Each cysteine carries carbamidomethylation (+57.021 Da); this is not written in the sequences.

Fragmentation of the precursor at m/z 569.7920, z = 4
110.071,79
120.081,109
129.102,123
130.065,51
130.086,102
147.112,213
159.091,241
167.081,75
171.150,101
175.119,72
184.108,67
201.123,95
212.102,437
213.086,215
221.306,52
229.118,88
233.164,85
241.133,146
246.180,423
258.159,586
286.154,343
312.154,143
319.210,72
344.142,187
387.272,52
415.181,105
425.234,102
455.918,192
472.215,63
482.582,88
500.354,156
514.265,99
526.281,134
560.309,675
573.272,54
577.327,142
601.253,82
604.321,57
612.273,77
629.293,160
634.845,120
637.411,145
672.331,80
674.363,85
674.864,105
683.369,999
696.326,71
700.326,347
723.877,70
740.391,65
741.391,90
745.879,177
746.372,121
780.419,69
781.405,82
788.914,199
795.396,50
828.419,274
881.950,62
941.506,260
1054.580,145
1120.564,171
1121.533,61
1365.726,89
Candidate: WVVEDAPNPDVLLSHKDDVK - 99%
Theoretical neutral mass: 2275.1485 Da
Backbone bonds with an ion: 15 of 19
Protein match: Protein Niban 1 (NIBAN1, Q9BZQ8)
Position in protein: 893-912
Organism: Homo sapiens
Precursor neutral mass: 2275.139 Da
Stretches of unproven order: W1-V2, V3-E4, K16-D18
What each peak is:
110.071,imm(H)
129.102,y1-H2O
130.086,y1-NH3
147.112,y1
159.091,imm(W)
184.108,internal PN-CO
201.123,internal LS
212.102,internal PN
213.086,internal PD
229.118,internal VE
246.180,y2
258.159,a2
286.154,b2
312.154,internal PDV
344.142,internal VED
415.181,internal VEDA
455.918,y12³⁺
514.265,b4
526.281,y14³⁺
577.327,y10²⁺
604.321,y5
629.293,b5
634.845,y11²⁺
672.331,a6
674.363,y12-H2O²⁺
674.864,y12-NH3²⁺
683.369,y12²⁺
700.326,b6
740.391,y13²⁺
741.391,y6
788.914,y14²⁺
828.419,y7
881.950,y16²⁺
941.506,y8
1054.580,y9
1365.726,y12

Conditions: The sample was obtained from Homo sapiens. Dissociation method: HCD.